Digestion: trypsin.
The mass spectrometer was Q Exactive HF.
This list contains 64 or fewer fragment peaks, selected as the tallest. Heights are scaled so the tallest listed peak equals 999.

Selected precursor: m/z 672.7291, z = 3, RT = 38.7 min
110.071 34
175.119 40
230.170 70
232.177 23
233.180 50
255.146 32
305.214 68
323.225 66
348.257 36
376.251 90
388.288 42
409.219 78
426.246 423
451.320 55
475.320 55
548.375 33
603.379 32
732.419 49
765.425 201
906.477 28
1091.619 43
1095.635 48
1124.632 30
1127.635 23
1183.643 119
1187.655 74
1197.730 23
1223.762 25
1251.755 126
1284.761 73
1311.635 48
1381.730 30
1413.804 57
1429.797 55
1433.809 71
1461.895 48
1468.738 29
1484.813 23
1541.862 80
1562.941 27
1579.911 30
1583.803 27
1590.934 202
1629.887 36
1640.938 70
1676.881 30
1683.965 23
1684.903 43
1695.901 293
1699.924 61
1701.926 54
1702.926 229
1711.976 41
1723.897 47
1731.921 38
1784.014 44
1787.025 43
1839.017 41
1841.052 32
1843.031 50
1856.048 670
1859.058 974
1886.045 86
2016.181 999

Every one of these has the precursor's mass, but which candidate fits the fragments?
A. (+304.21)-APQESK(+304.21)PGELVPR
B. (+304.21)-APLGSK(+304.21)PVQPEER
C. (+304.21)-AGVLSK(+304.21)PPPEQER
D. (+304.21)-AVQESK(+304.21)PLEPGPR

Answer: D
b and y ions with a match: 3 for A, 3 for B, 4 for C and 15 for D.

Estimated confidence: secure
Matched peaks: 2016.181 [precursor+]; 426.246 [y4+]; 1590.934 [b9+]; 765.425 [y7+]; 1251.755 [b6+]; 376.251 [b1+]; 1541.862 [y11+]; 409.219 [y4-NH3+]; 1284.761 [y9+]; 1640.938 [y12+]; 305.214 [cleaved tag]; 1413.804 [y10+]; 475.320 [b2+]; 732.419 [b4+]; 1461.895 [b8+]; 175.119 [y1+]; 348.257 [a1+]; 603.379 [b3+]; 255.146 [y2-NH3+]; 1562.941 [a9+]; 1223.762 [a6+]; 1197.730 [y8+]